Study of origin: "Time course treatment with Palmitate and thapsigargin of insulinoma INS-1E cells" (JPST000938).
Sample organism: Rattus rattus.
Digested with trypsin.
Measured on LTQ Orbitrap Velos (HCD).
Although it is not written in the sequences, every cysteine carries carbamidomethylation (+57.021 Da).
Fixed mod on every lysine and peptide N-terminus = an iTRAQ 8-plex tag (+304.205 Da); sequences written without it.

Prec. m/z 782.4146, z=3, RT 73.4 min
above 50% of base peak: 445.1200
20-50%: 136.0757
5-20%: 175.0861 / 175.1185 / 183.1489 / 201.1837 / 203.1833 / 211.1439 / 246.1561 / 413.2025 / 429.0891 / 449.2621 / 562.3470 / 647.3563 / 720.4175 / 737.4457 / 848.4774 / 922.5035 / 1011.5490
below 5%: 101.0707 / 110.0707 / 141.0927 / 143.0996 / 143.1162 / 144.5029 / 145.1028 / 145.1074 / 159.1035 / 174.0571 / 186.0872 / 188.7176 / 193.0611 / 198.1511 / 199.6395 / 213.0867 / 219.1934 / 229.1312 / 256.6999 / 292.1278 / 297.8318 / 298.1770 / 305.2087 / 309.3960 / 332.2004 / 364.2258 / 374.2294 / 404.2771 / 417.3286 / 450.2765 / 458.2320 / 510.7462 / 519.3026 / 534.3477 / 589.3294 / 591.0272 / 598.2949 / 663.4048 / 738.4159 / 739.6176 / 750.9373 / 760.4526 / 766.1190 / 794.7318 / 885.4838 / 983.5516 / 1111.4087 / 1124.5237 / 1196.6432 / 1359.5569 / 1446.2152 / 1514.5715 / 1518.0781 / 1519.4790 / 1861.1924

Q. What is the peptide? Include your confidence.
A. SGLTGQYPLSDYAVLTEAR
How sure: 99%

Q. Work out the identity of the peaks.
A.
175.12 y(1)
246.16 y(2)
589.33 y(5)
922.50 y(8)
449.26 b(2)
562.35 b(3)
663.40 b(4)
720.42 b(5)
848.48 b(6)
1011.55 b(7)
229.13 y(2)-NH3
458.23 y(4)-H2O
510.75 y(9)-NH3 2+
534.35 a(3)
983.55 a(7)
298.18 int(PLS)
413.20 int(PLSD)
101.07 imm. Q
136.08 imm. Y
305.21 cleaved tag

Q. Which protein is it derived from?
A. Alpha-mannosidase (Man2a2, A0A0G2JWG1, Rattus norvegicus), residues 542 to 560.

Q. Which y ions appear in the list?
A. y1, y2, y5 and y8.

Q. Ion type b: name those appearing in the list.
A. b2, b3, b4, b5, b6 and b7.